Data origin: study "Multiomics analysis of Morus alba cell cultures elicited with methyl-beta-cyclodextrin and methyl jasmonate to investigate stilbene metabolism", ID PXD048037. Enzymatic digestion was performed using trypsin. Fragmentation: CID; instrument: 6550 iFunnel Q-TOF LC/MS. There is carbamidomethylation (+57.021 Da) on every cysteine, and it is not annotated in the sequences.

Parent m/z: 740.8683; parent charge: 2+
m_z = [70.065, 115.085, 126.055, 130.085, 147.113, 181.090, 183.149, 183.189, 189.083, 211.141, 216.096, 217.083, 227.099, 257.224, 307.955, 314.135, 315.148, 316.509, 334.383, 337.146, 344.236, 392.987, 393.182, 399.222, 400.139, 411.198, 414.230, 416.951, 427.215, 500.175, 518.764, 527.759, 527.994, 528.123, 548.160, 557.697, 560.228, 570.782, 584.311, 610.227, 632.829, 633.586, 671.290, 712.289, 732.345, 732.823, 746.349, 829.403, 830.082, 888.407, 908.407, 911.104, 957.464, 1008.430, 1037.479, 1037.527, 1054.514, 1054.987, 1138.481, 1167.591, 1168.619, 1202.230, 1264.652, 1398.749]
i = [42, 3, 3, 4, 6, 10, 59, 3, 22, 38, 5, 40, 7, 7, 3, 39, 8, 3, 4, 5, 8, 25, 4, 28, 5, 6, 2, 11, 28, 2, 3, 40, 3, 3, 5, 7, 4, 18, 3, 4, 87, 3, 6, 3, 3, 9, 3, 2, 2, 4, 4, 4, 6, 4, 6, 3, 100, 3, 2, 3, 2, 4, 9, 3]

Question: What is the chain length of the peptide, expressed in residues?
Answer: It contains 13 residues.

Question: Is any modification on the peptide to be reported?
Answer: No reportable modification.

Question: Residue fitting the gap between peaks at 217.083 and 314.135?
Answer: The step is 97.052; proline (P) has residue mass 97.053 and matches it.

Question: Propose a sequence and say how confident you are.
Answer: SEPIPEQNNEPVK 98%

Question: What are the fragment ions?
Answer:
70.065	imm P
130.085	y1-NH3+
147.113	y1+
217.083	b2+
314.135	b3+
399.222	a4+
427.215	b4+
518.764	y9-H2O++
527.759	y9++
584.311	y10++
632.829	y11++
712.289	internal PEQNNE
732.345	prec-NH3++
957.464	y8+
1037.479	y9-NH3+
1054.514	y9+
1138.481	b10+
1167.591	y10+
1264.652	y11+